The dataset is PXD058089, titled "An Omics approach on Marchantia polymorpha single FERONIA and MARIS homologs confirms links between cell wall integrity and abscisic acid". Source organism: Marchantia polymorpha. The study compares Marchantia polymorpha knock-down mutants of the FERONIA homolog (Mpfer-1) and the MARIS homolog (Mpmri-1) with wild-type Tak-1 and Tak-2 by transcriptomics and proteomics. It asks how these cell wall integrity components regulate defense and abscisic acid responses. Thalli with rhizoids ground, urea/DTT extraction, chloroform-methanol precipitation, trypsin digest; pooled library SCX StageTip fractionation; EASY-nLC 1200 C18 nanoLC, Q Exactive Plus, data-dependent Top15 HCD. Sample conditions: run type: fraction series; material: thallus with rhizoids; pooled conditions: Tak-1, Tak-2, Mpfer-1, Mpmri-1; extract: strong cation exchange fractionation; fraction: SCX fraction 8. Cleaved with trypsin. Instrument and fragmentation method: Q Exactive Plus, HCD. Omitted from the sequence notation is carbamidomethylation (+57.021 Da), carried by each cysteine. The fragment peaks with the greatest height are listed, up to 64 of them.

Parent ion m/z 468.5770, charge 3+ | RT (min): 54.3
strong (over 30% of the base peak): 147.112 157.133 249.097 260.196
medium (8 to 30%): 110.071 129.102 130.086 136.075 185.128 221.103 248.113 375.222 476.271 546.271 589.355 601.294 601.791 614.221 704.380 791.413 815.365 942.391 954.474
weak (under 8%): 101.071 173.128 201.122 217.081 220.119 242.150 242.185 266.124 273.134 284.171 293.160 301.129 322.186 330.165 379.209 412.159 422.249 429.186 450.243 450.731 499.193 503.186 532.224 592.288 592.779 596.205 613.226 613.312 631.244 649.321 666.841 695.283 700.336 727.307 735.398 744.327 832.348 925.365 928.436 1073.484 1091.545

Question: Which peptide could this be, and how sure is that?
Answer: ALQHYSDLTDIK
Probability correct: 99%

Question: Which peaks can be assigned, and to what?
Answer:
imm(Q)	101.071
imm(H)	110.071
y1-H2O	129.102
y1-NH3	130.086
imm(Y)	136.075
y1	147.112
a2	157.133
b2	185.128
TD internal	217.081
LQ internal	242.150
y2-H2O	242.185
y2	260.196
QH internal	266.124
HY-CO internal	273.134
HY internal	301.129
DLT internal	330.165
y3	375.222
LQH internal	379.209
a4	422.249
QHY internal	429.186
b4	450.243
y4	476.271
HYSD internal	503.186
y9++	546.271
y5	589.355
y10-H2O++	601.294
y10-NH3++	601.791
b5	613.312
y11++	666.841
b6	700.336
y6	704.380
y7	791.413
b7	815.365
y8	954.474